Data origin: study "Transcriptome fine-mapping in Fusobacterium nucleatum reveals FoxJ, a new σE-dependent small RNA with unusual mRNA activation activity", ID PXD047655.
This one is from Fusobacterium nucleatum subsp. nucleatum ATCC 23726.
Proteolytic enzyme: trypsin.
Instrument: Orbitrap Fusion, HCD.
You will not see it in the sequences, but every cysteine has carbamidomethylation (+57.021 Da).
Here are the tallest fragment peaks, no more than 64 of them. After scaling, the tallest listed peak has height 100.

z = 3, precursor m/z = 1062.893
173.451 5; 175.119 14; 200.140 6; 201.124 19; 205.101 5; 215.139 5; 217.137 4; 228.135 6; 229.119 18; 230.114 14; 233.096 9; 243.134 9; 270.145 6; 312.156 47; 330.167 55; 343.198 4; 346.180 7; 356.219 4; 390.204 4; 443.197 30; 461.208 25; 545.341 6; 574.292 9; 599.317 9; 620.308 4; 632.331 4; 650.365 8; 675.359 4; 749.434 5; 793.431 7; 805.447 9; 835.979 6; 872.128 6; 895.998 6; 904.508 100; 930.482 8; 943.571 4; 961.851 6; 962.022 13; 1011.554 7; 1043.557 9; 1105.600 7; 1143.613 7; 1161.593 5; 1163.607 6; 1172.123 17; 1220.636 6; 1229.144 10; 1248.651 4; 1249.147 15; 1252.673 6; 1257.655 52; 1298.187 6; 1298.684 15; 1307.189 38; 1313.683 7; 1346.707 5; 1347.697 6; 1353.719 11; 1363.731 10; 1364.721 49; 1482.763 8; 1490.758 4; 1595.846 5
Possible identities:
1. DITMIVGNGYTVDHAAITLEELRESAVLR (0.99)
Mods: none
Formula: C138H228N38O46S
Calculated monoisotopic mass: 3185.6391 Da
Explained intensity: 70%
Bonds covered: 15 of 28
Protein match: L-erythro-3,5-diaminohexanoate dehydrogenase (kdd, Q8RHX3)
Position in protein: 309-337
Precursor neutral mass: 3185.657 Da
What each peak is:
173.451 5 = unassigned; 175.119 14 = y1; 200.140 6 = unassigned; 201.124 19 = a2; 205.101 5 = int TM-CO; 215.139 5 = int IT; 217.137 4 = unassigned; 228.135 6 = unassigned; 229.119 18 = b2; 230.114 14 = unassigned; 233.096 9 = int TM; 243.134 9 = int LE; 270.145 6 = unassigned; 312.156 47 = b3-H2O; 330.167 55 = b3; 343.198 4 = unassigned; 346.180 7 = int ITM; 356.219 4 = unassigned; 390.204 4 = unassigned; 443.197 30 = b4-H2O; 461.208 25 = b4; 545.341 6 = y5; 574.292 9 = b5; 599.317 9 = unassigned; 620.308 4 = unassigned; 632.331 4 = unassigned; 650.365 8 = unassigned; 675.359 4 = unassigned; 749.434 5 = unassigned; 793.431 7 = unassigned; 805.447 9 = unassigned; 835.979 6 = y15^2; 872.128 6 = unassigned; 895.998 6 = y16-NH3^2; 904.508 100 = y16^2; 930.482 8 = unassigned; 943.571 4 = y8; 961.851 6 = unassigned; 962.022 13 = y17^2; 1011.554 7 = y18^2; 1043.557 9 = unassigned; 1105.600 7 = unassigned; 1143.613 7 = y20^2; 1161.593 5 = unassigned; 1163.607 6 = y21-NH3^2; 1172.123 17 = y21^2; 1220.636 6 = y22-NH3^2; 1229.144 10 = y22^2; 1248.651 4 = y23-H2O^2; 1249.147 15 = y23-NH3^2; 1252.673 6 = unassigned; 1257.655 52 = y23^2; 1298.187 6 = y24-H2O^2; 1298.684 15 = y24-NH3^2; 1307.189 38 = y24^2; 1313.683 7 = unassigned; 1346.707 5 = unassigned; 1347.697 6 = unassigned; 1353.719 11 = unassigned; 1363.731 10 = y25^2; 1364.721 49 = unassigned; 1482.763 8 = unassigned; 1490.758 4 = unassigned; 1595.846 5 = unassigned